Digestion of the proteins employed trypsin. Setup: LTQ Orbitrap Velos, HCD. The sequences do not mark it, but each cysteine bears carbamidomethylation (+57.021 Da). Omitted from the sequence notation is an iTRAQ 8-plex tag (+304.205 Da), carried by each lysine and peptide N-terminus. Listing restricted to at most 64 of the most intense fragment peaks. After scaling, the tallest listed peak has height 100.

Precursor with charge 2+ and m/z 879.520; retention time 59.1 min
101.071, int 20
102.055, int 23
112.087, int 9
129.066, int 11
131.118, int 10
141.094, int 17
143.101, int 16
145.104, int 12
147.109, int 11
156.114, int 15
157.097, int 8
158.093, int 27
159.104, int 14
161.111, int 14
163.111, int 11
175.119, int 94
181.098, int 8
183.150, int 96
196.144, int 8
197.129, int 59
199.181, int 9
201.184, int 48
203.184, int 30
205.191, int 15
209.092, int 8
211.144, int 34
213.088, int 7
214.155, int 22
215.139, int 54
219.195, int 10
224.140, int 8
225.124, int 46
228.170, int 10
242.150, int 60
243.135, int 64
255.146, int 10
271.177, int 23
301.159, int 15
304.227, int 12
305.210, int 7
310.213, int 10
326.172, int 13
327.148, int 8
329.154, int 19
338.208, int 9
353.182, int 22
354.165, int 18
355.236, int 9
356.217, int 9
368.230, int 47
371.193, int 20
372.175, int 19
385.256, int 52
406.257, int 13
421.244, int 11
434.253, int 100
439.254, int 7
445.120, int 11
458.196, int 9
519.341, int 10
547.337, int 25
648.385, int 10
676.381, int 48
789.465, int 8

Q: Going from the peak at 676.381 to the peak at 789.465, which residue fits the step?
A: The two peaks differ by 113.084; this matches leucine or isoleucine (L/I), residue mass 113.084.

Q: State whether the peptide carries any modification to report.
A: None.

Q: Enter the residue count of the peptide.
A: Length: 12 residues.

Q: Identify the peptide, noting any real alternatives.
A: ELELQILTEPIR
Est. probability: 99%

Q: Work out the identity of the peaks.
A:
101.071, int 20 immonium Q
102.055, int 23 immonium E
112.087, int 9 immonium R-NH3
129.066, int 11 none
131.118, int 10 none
141.094, int 17 none
143.101, int 16 none
145.104, int 12 none
147.109, int 11 none
156.114, int 15 none
157.097, int 8 none
158.093, int 27 y1-NH3
159.104, int 14 none
161.111, int 14 none
163.111, int 11 none
175.119, int 94 y1
181.098, int 8 none
183.150, int 96 none
196.144, int 8 none
197.129, int 59 none
199.181, int 9 none
201.184, int 48 none
203.184, int 30 none
205.191, int 15 none
209.092, int 8 none
211.144, int 34 none
213.088, int 7 none
214.155, int 22 none
215.139, int 54 none
219.195, int 10 none
224.140, int 8 none
225.124, int 46 none
228.170, int 10 none
242.150, int 60 none
243.135, int 64 none
255.146, int 10 none
271.177, int 23 y2-NH3
301.159, int 15 none
304.227, int 12 none
305.210, int 7 intact tag
310.213, int 10 none
326.172, int 13 none
327.148, int 8 none
329.154, int 19 none
338.208, int 9 internal LEL-H2O
353.182, int 22 internal ELQ-H2O
354.165, int 18 none
355.236, int 9 internal LQI
356.217, int 9 internal LEL
368.230, int 47 y3-NH3
371.193, int 20 internal ELQ
372.175, int 19 none
385.256, int 52 y3
406.257, int 13 a1
421.244, int 11 none
434.253, int 100 b1
439.254, int 7 none
445.120, int 11 none
458.196, int 9 none
519.341, int 10 a2
547.337, int 25 b2
648.385, int 10 a3
676.381, int 48 b3
789.465, int 8 b4

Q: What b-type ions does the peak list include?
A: b1, b2, b3 and b4.

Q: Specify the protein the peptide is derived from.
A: Rho guanine nucleotide exchange factor 7 (Arhgef7, O55043, Rattus norvegicus), residues 278 to 289.

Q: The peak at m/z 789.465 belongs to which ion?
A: m/z 789.465 represents b4, namely the first 4 residues (ELEL), charge 1+.